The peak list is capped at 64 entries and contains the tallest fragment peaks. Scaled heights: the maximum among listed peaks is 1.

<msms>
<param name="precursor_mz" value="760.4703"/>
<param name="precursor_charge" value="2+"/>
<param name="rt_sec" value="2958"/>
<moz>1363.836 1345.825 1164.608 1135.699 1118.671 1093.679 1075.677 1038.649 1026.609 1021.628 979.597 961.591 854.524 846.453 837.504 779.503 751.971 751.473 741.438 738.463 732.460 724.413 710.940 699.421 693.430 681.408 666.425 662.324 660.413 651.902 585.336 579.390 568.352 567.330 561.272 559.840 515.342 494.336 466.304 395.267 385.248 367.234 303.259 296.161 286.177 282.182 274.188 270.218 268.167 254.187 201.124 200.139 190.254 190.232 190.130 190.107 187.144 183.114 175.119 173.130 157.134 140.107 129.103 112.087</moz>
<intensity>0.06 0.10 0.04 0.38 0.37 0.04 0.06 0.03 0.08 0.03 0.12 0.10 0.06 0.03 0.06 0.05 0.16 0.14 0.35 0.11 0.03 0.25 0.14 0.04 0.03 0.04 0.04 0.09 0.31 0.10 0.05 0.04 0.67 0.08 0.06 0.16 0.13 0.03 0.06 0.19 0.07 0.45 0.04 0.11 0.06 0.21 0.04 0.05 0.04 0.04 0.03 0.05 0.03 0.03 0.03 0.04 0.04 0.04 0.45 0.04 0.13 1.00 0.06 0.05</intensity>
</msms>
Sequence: VTK[+56.0262]PK[+56.0262]IPEAIRR (probable, 90%)
Modified residues: propionylation on K3 and propionylation on K5
Chemical formula: C69H122N20O18
Share of listed intensity explained: 67%
Cleavages seen: 8 of 11
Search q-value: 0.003
Protein: Erlin-1 (ERLIN1, O75477)
Position in protein: 172-183
Order taken from the database: P7-E8, A9-R11
Labelled peaks: R-NH3 immonium (112.087), a_2 (173.130), y_1 (175.119), b_2-H2O (183.114), b_2 (201.124), internal K[+56.0262]P-CO (254.187), internal TK[+56.0262]-H2O (268.167), internal K[+56.0262]P (282.182), internal TK[+56.0262] (286.177), b_3-H2O (367.234), b_3 (385.248), internal PK[+56.0262]I (395.267), internal K[+56.0262]PK[+56.0262] (466.304), y_4 (515.342), y_9-NH3++ (559.840), internal PEAIR (567.330), y_9++ (568.352), internal K[+56.0262]PK[+56.0262]I (579.390), y_10-NH3++ (651.902), y_10++ (660.413), b_5 (666.425), y_11++ (710.940), y_6-NH3 (724.413), y_6 (741.438), prec-H2O++ (751.473), prec-H2O++ 13C (751.971), b_6 (779.503), y_7-NH3 (837.504), y_7 (854.524), y_8-NH3 (1021.628), y_8 (1038.649), y_9-NH3 (1118.671), y_9 (1135.699), b_11 (1345.825)

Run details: The sample was taken from Homo sapiens. The sample: strain: U2OS; material: cells (histone gel bands from total extract). Protease used: trypsin. Spectra from Q Exactive HF, fragmentation method HCD.